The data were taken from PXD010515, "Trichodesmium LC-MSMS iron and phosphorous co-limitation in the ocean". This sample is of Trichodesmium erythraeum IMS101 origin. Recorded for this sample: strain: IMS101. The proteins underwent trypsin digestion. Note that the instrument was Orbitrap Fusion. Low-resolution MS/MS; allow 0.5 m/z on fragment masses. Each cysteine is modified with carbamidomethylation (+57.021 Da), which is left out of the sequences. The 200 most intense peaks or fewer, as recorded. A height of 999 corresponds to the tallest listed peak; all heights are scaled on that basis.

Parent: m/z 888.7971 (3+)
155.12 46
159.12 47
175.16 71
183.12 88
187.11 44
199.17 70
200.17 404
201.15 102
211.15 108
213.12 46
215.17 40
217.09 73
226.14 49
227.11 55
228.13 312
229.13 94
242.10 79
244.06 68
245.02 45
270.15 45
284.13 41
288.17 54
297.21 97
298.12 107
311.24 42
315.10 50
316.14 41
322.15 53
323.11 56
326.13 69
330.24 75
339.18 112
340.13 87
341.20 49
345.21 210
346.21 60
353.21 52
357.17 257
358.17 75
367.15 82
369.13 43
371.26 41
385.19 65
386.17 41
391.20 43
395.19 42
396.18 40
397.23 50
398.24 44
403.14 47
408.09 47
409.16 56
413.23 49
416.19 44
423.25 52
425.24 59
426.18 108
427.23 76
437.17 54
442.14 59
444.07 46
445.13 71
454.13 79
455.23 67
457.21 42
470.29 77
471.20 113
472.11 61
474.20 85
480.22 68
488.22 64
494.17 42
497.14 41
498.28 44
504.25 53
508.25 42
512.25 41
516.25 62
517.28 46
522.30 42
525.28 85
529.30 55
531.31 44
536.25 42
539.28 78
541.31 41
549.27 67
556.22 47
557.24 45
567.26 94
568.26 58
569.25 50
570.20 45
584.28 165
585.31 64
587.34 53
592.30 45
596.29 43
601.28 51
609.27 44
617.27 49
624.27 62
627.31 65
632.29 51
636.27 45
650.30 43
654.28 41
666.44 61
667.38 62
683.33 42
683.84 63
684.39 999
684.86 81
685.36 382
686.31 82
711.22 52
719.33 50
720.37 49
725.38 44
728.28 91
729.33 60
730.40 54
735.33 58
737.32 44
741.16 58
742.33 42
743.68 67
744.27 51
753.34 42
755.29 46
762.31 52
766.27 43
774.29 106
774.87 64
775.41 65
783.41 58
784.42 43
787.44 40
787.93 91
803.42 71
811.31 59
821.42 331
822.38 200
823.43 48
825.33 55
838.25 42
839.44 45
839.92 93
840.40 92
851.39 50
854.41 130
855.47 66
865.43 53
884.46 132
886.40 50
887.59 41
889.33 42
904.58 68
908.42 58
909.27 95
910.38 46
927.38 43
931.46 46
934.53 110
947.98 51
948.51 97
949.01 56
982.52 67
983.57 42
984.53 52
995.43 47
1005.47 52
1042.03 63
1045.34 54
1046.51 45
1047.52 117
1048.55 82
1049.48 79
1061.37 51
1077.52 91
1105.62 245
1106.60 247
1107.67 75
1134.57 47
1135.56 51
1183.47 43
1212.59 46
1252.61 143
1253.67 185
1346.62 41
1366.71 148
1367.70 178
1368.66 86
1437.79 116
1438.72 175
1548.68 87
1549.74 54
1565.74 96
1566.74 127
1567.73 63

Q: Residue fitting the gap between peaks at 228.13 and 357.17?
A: The interval measures 129.04 and matches glutamate (E), residue mass 129.04.

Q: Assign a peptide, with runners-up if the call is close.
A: NLENLSVSEIQANFGNLHPLEGLR
Match probability: 99%
Not ruled out: none

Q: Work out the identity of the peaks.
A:
| m/z | ion |
|---|---|
| 175.16 | y1 |
| 200.17 | a2 |
| 211.15 | b2-NH3 |
| 228.13 | b2 |
| 288.17 | y2 |
| 339.18 | b3-H2O |
| 345.21 | y3 |
| 357.17 | b3 |
| 358.17 | b3 M+1 |
| 471.20 | b4 |
| 474.20 | y4 |
| 567.26 | b5-NH3 |
| 584.28 | b5 |
| 585.31 | b5 M+1 |
| 587.34 | y5 |
| 684.39 | y6 |
| 821.42 | y7 |
| 822.38 | y7 M+1 |
| 839.92 | y15²⁺ |
| 934.53 | y8 |
| 1048.55 | y9 |
| 1105.62 | y10 |
| 1252.61 | y11 |
| 1366.71 | y12 |
| 1437.79 | y13 |
| 1565.74 | y14 |

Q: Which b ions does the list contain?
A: b2, b3, b4 and b5.

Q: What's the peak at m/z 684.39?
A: The peak at m/z 684.39 is y6: the last 6 residues (PLEGLR), charge 1+.